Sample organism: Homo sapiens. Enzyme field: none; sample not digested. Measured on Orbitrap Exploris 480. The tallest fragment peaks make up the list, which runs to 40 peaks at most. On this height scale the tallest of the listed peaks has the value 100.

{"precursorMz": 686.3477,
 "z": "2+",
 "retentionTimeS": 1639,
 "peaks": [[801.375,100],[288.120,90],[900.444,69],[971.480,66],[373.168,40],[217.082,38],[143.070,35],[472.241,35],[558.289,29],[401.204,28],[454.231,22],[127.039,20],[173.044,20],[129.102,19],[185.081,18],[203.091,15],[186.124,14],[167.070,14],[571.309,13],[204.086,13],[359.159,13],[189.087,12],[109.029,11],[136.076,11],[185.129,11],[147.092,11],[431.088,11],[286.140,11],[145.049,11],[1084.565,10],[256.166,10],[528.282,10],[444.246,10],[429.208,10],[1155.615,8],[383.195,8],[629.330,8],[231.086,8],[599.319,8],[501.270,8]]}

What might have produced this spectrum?
SEALAVDGAGKPGAE (high)

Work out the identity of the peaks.
int AL 185.129 | int GK 186.124 | a2 189.087 | b2 217.082 | int ALA 256.166 | int AVD 286.140 | b3 288.120 | b4-H2O 383.195 | b4 401.204 | a5 444.246 | b5-H2O 454.231 | b5 472.241 | y5 501.270 | y6 558.289 | b6 571.309 | y7 629.330 | y9 801.375 | y10 900.444 | y11 971.480 | y12 1084.565

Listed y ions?
y5, y6, y7, y9, y10, y11 and y12.